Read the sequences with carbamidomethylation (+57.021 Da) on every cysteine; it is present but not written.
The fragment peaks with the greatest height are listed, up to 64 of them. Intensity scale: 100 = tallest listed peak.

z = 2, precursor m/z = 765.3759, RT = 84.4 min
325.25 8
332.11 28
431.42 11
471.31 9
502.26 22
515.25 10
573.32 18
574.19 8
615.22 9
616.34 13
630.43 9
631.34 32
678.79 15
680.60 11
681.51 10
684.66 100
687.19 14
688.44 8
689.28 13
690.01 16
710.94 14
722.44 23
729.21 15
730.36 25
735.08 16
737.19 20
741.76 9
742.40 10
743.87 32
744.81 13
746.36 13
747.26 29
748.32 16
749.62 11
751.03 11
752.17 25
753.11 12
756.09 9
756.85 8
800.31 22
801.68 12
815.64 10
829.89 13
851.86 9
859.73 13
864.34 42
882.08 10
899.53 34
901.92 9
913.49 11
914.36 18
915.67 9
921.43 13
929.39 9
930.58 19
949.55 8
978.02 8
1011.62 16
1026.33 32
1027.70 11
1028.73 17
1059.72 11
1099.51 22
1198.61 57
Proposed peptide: [+43.0058]-LQDAEEAVEAVNAK (90%)
Mods: carbamylation on the N-terminus
Elemental formula: C63H104N18O26
Calculated monoisotopic mass: 1528.7369 Da
Error: +0.2 ppm
Share of listed intensity explained: 29%
Bond coverage: 8 of 13
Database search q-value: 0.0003
Stretches of unproven order: L1-A4, N12-K14
Fragment matches: {"y3": 332.11, "y4": 431.42, "b4": 471.31, "y5": 502.26, "y6": 631.34, "b6": 729.21, "y7": 730.36, "b7": 800.31, "b8": 899.53, "y9-17": 913.49, "y9": 930.58, "y10": 1059.72, "b10": 1099.51, "b11": 1198.61}

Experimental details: Origin (species): Mus musculus. Experimental condition: strain: C57BL/6J; material: soleus muscle; treatment: hypergravity. The peptides come from proteins digested with trypsin. The spectra were recorded on LTQ Orbitrap Elite. Fragment masses are of low resolution, good to about 0.5 m/z.